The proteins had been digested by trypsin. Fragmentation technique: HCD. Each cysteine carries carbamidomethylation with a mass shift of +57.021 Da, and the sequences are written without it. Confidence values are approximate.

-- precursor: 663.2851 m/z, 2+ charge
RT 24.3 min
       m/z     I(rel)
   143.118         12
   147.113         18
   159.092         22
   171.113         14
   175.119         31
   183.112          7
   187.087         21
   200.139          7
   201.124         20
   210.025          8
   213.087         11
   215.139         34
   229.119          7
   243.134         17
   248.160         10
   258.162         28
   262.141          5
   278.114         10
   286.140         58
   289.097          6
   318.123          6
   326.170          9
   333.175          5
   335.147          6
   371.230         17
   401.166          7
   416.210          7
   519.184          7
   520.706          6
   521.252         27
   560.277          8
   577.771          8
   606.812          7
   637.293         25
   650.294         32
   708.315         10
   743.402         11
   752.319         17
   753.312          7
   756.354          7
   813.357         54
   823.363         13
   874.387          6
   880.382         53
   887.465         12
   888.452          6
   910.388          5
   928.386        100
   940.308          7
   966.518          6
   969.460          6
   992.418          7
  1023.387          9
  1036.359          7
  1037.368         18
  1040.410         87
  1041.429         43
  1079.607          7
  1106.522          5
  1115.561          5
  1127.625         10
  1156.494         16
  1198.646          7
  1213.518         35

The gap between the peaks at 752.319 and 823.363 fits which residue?
The match is alanine (A): gap 71.044, residue mass 71.037.

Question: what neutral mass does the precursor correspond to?
The calculation (m/z − 1.00728) × 2 returns 1324.556 Da.

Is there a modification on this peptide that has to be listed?
No, none.

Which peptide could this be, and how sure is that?
VWCGADAEFDR - confident

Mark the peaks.
159.09 = immonium W, 175.12 = y1, 258.16 = a2, 289.10 = int CGA, 520.71 = y9^2+, 637.29 = y5, 752.32 = y6, 823.36 = y7, 880.38 = y8, 1023.39 = y9-NH3, 1040.41 = y9
Probably mixed in: LGDIDYESVCR [z=2] - 171.11 = b2, 286.14 = b3, 335.15 = y2, 521.25 = y4, 650.29 = y5, 813.36 = y6, 928.39 = y7, 1156.49 = y9, 1213.52 = y10